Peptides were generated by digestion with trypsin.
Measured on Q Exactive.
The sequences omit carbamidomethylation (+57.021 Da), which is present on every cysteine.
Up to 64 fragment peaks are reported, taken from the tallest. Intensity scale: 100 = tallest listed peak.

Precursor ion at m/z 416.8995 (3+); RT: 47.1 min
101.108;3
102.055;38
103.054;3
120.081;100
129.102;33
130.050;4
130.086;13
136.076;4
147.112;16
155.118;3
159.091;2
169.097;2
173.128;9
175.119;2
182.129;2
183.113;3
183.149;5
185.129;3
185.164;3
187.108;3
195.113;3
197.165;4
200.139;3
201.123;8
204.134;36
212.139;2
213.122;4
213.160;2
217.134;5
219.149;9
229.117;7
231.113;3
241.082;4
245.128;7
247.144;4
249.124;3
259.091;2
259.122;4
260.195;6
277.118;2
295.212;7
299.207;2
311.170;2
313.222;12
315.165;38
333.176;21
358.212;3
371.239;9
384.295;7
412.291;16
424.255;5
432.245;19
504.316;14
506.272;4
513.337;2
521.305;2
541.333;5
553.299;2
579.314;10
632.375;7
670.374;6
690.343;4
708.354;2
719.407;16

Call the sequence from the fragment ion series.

Taking the precursor at m/z 416.8995 with its charge of 3+, we get a neutral mass of 1247.677 Da.

y ladder (C-terminus first), start = water + proton (19.018):
y1 147.112: +128.094 = K
y2 204.134: +57.022 = G
y3 333.176: +129.042 = E
y4 432.245: +99.069 = V
y5 579.314: +147.069 = F
y6 708.354: +129.040 = E
Last y -> MH+ (whole peptide): 540.33 = a gap, left open

b series, read from the N-terminus, beginning at a proton (1.007):
b2 200.139: +199.132 = a gap consistent with A + K
b3 313.222: +113.083 = L/I
b4 412.291: +99.069 = V
b5 541.333: +129.042 = E
b6 670.374: +129.041 = E

These steps get as far as [gap 199.132]LVEEFVEGK, leaving the gaps open. L stands for leucine or isoleucine, which have the same mass.

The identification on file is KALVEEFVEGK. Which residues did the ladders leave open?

199.132 = KA (calculated 199.132)
Whole peptide: calculated 1247.676 Da, measured 1247.677.

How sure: very high
Assigned peaks: 101.108 (a1), 102.055 (Imm-E), 120.081 (Imm-F), 129.102 (y1-H2O), 130.086 (y1-NH3), 147.112 (y1), 182.129 (b2-H2O), 183.113 (b2-NH3), 185.129 (internal AL), 185.164 (internal LV-CO), 187.108 (y2-NH3), 200.139 (b2), 201.123 (internal VE-CO), 204.134 (y2), 213.160 (internal LV), 219.149 (internal FV-CO), 229.117 (internal VE), 241.082 (internal EE-H2O), 247.144 (internal FV), 249.124 (internal EF-CO), 259.091 (internal EE), 277.118 (internal EF), 295.212 (b3-H2O), 313.222 (b3), 315.165 (y3-H2O), 333.176 (y3), 384.295 (a4), 412.291 (b4), 432.245 (y4), 513.337 (a5), 541.333 (b5), 579.314 (y5), 670.374 (b6), 690.343 (y6-H2O), 708.354 (y6)